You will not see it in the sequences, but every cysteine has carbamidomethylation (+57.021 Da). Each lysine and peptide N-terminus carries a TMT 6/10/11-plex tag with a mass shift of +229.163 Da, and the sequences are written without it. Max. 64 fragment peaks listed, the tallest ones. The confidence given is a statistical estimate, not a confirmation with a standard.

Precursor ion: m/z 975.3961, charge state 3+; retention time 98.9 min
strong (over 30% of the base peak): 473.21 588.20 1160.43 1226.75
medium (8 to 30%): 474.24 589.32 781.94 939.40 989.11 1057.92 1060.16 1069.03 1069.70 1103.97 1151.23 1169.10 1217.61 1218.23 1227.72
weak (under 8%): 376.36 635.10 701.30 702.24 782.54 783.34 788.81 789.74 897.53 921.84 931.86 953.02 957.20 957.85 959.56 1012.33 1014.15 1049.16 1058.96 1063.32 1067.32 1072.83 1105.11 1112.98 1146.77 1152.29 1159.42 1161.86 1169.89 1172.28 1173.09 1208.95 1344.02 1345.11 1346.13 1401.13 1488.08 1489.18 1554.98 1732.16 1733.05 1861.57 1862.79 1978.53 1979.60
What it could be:
1. CNMFDDCGDGSDEEDCSIDPK [firm, 99%]
PTMs: only the fixed ones; Calculated mass: 2923.1658 Da; Precursor error: +0.2 ppm; Backbone bonds with an ion: 9 of 20; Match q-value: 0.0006
Ions assigned: y2 (473.21), y2 iso1 (474.24), y3 (588.20), y3 iso1 (589.32), b3 (635.10), y12-18^2+ or b4 (781.94), b15^2+ (989.11), b6 (1012.33), y16^2+ (1014.15), b16-18^2+ or b16-17^2+ (1060.16), b16^2+ (1069.03), b18^2+ (1169.10), b7 (1172.28), b19-18^2+ (1217.61), b19^2+ (1226.75), b14 (1861.57)

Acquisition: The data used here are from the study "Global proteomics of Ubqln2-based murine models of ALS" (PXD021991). The study covers Homo sapiens and Mus musculus. Recorded for this sample: material: hippocampus; tmt channels: Ubqln2 knockout and wild type littermates mixed; method: TMT10-plex SPS-MS3, Orbitrap Fusion; fraction: 5. Enzymatic digestion was performed using trypsin. For these spectra the fragmentation method was CID. Low-resolution MS/MS; allow 0.5 m/z on fragment masses.